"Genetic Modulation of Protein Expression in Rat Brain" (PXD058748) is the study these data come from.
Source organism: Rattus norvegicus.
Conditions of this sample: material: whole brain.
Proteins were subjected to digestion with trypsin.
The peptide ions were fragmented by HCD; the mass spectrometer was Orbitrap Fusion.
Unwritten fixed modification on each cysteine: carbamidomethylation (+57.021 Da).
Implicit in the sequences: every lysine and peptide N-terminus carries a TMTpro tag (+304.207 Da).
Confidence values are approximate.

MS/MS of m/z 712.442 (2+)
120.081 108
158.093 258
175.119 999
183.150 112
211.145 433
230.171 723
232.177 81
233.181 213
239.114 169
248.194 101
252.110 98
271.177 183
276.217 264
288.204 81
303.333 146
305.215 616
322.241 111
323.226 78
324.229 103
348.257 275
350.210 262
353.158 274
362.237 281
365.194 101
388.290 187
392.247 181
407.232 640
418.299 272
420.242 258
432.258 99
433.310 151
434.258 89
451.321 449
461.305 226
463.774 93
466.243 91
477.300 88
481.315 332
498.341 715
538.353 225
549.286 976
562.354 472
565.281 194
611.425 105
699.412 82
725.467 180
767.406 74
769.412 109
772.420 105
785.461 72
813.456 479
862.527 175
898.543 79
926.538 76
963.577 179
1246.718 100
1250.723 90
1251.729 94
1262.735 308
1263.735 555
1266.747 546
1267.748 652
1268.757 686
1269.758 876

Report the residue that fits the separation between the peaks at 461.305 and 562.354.
Difference 101.049, in line with threonine (T) (residue mass 101.048).

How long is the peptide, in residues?
A total of 10 residues.

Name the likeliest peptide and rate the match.
1) GVTHNIPLLR (confidence 0.99)

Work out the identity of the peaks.
y1 at 175.119 | y4 at 498.341 | b5++ at 407.232 | intact tag at 305.215 | b5 at 813.456 | b3 at 562.354 | y4-NH3 at 481.315 | b1 at 362.237 | int(THN) at 353.158 | y1-NH3 at 158.093 | b2 at 461.305 | y2-NH3 at 271.177 | y6 at 725.467 | y8 at 963.577 | y7 at 862.527 | a2 at 433.310 | y5 at 611.425 | int(IPL) at 324.229 | int(HNI) at 365.194 | b6++ at 463.774 | int(THNI) at 466.243 | b4 at 699.412 | y2 at 288.204 | a6 at 898.543 | b6 at 926.538 | a5 at 785.461

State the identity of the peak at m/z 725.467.
You are looking at y6 at m/z 725.467, which corresponds to the last 6 residues (NIPLLR), charge 1+.

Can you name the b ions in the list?
b1, b2, b3, b4, b5 and b6.

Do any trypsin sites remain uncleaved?
No.

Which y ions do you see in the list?
y1, y2, y4, y5, y6, y7 and y8.